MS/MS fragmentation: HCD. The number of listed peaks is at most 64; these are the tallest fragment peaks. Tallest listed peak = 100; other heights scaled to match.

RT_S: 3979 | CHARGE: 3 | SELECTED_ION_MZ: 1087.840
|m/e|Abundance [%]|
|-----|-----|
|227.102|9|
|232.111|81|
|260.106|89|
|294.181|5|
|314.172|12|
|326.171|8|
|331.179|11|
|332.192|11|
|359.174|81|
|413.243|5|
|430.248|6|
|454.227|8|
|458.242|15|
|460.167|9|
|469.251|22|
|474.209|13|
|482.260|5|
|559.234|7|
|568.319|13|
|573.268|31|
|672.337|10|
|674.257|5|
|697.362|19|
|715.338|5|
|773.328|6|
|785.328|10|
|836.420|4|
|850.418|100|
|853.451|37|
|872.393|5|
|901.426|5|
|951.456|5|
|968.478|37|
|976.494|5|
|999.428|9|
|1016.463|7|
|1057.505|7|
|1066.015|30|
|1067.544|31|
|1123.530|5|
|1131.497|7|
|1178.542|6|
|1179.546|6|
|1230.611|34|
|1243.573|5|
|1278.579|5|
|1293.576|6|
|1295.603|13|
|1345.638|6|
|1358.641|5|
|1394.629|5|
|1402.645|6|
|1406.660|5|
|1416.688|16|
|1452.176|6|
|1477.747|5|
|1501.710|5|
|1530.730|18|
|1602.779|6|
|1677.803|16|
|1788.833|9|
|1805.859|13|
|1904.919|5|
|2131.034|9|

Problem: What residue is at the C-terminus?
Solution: That is lysine (K).

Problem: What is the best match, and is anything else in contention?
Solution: C[Carbamidomethyl]VVVDVSQEDPEVQFNWYVDGVEVHNAK
Confidence: confident, 99%

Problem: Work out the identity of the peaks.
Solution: 227.102: int(PE), 232.111: a2, 260.106: b2, 314.172: int(VVD), 326.171: int(PEV), 331.179: a3, 332.192: y3, 359.174: b3, 430.248: a4, 454.227: int(PEVQ), 458.242: b4, 460.167: int(SQED), 469.251: y4, 568.319: y5, 573.268: b5, 672.337: b6, 697.362: y6, 715.338: int(PEVQFN), 836.420: y8-17, 853.451: y8, 951.456: y9-17, 968.478: y9, 1016.463: b9, 1057.505: y18-17(2+), 1066.015: y18(2+), 1067.544: y10, 1123.530: y19(2+), 1131.497: b10, 1179.546: y20-17(2+), 1230.611: y11, 1243.573: y21-17(2+), 1295.603: y22(2+), 1402.645: y24(2+), 1416.688: y12, 1452.176: y25(2+), 1501.710: y26(2+), 1530.730: y13, 1677.803: y14, 1788.833: y15-17, 1805.859: y15, 1904.919: y16, 2131.034: y18

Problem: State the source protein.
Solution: Immunoglobulin heavy constant gamma 4 (IGHG4, P01861), residues 141 to 168.

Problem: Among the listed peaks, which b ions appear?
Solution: b2, b3, b4, b5, b6, b9 and b10.

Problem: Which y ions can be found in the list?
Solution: y3, y4, y5, y6, y8, y9, y10, y11, y12, y13, y14, y15, y16, y18, y19, y22, y24, y25 and y26.

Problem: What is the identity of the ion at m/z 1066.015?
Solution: m/z: 1066.015 | Ion: y18(2+) | Description: the last 18 residues (PEVQFNWYVDGVEVHNAK), charge 2+